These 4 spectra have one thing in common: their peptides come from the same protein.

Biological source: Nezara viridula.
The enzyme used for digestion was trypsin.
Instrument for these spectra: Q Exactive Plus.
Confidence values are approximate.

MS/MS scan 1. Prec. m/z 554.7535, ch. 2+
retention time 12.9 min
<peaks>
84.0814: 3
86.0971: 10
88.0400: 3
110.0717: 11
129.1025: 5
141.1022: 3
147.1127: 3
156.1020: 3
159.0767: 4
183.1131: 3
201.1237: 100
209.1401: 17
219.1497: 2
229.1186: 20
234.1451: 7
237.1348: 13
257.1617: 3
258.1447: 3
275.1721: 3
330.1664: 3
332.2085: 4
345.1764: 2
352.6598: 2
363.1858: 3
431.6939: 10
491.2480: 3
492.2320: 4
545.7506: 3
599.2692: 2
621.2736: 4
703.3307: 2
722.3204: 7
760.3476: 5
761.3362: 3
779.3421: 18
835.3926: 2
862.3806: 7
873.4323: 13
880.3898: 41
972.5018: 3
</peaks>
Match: DITGTEEESK (99%)
Annotation: 84.0814 = K-NH3 immonium | 86.0971 = L/I immonium | 88.0400 = a1 | 129.1025 = y1-H2O | 147.1127 = y1 | 159.0767 = TG internal | 201.1237 = a2 | 229.1186 = b2 | 234.1451 = y2 | 330.1664 = b3 | 345.1764 = y3-H2O | 352.6598 = y6-H2O++ | 363.1858 = y3 | 431.6939 = y8-H2O++ | 492.2320 = y4 | 545.7506 = p-H2O++ | 599.2692 = b6-H2O | 621.2736 = y5 | 722.3204 = y6 | 761.3362 = y7-H2O | 779.3421 = y7 | 862.3806 = y8-H2O | 880.3898 = y8
Looks chimeric with: HVLGPDTDQK/2 at m/z 555.28, with 237.1348 = b2 | 275.1721 = y2 | 491.2480 = y4 | 703.3307 = y6 | 760.3476 = y7 | 835.3926 = b8 | 873.4323 = y8 | 972.5018 = y9

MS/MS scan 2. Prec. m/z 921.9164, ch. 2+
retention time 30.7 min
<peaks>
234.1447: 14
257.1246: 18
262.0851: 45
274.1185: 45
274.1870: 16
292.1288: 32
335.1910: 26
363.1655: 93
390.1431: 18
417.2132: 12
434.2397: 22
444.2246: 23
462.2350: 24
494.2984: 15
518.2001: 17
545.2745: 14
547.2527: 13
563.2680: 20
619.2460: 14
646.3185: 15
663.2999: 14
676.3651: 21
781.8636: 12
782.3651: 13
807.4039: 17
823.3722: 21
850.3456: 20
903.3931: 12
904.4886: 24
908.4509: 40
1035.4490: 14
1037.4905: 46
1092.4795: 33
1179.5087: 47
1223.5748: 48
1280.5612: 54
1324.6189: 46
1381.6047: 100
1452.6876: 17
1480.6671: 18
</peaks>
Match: GSFAVTTSGDPPYC[+57.0215]EVR (99%)
Annotation: 274.1185 = b3-H2O | 274.1870 = y2 | 292.1288 = b3 | 363.1655 = b4 | 434.2397 = a5 | 444.2246 = b5-H2O | 462.2350 = b5 | 545.2745 = b6-H2O | 563.2680 = y4 | 646.3185 = b7-H2O | 823.3722 = y6 | 903.3931 = y7-NH3 | 1035.4490 = y8 | 1092.4795 = y9 | 1179.5087 = y10 | 1280.5612 = b13 | 1381.6047 = y12 | 1480.6671 = y13

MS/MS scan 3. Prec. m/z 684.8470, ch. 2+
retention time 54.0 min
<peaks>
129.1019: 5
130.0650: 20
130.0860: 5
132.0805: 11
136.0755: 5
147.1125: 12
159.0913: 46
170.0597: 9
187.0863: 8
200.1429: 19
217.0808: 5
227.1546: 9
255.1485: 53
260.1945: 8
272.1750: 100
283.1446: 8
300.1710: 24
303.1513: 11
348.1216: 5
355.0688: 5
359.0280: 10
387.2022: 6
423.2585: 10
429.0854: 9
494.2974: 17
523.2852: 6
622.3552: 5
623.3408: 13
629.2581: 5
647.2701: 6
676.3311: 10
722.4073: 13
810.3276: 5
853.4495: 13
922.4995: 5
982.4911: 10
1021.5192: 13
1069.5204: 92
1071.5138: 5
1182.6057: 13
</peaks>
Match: WLSEMVEAYLK (99%)
Annotation: 129.1019 = y1-H2O | 130.0860 = y1-NH3 | 136.0755 = Y immonium | 147.1125 = y1 | 159.0913 = W immonium | 217.0808 = SE internal | 260.1945 = y2 | 272.1750 = a2 | 300.1710 = b2 | 348.1216 = SEM internal | 387.2022 = b3 | 423.2585 = y3 | 494.2974 = y4 | 623.3408 = y5 | 676.3311 = p-NH3++ | 722.4073 = y6 | 853.4495 = y7 | 982.4911 = y8 | 1069.5204 = y9 | 1182.6057 = y10

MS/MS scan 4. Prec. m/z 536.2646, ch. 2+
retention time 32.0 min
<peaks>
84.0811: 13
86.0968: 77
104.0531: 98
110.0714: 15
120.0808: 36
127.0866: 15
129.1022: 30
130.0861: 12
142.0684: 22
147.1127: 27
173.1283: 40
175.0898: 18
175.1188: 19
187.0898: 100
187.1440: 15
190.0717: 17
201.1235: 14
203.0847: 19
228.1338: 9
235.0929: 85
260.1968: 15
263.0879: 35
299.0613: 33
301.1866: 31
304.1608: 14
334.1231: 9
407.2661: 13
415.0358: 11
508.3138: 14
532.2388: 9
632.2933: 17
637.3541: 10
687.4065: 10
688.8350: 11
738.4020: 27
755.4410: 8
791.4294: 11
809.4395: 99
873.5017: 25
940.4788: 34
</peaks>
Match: MMATETFLK (99%)
Annotation: 84.0811 = K-NH3 immonium | 86.0968 = L/I immonium | 104.0531 = M immonium | 120.0808 = F immonium | 129.1022 = y1-H2O | 130.0861 = y1-NH3 | 147.1127 = y1 | 175.0898 = MA-CO internal | 203.0847 = MA internal | 235.0929 = a2 | 260.1968 = y2 | 263.0879 = b2 | 334.1231 = b3 | 407.2661 = y3 | 508.3138 = y4 | 637.3541 = y5 | 738.4020 = y6 | 791.4294 = y7-H2O | 809.4395 = y7 | 940.4788 = y8

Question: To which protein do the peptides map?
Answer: Lipase domain-containing protein (NEZAVI_LOCUS15200, A0A9P0HT25).

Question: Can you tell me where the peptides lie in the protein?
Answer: DITGTEEESK (54-63), WLSEMVEAYLK (147-157), MMATETFLK (354-362), GSFAVTTSGDPPYCEVR (401-417).

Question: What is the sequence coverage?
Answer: 47 of 451 residues; coverage 10%.